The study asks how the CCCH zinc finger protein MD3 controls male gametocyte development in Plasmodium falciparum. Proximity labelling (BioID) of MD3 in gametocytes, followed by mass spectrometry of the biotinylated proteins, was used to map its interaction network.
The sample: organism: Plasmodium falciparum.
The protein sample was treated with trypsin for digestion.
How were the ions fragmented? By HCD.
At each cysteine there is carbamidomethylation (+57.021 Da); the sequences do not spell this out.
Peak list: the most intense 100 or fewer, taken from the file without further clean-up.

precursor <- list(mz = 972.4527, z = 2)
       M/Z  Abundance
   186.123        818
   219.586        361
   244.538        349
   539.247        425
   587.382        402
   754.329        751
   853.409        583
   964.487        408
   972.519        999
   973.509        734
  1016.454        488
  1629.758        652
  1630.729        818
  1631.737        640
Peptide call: EGKPSENSVYVNTYNDK
Probability correct: 0.90
Modifications: none
Theoretical neutral mass: 1942.8908 Da
Precursor mass error: -0.0 ppm
Explained intensity: 44%
Observed mass: 1942.891 Da
Marked peaks: 186.123: int GK | 754.329: y6 | 1629.758: y14 | 853.409: y7 | 1016.454: y8 | 539.247: y4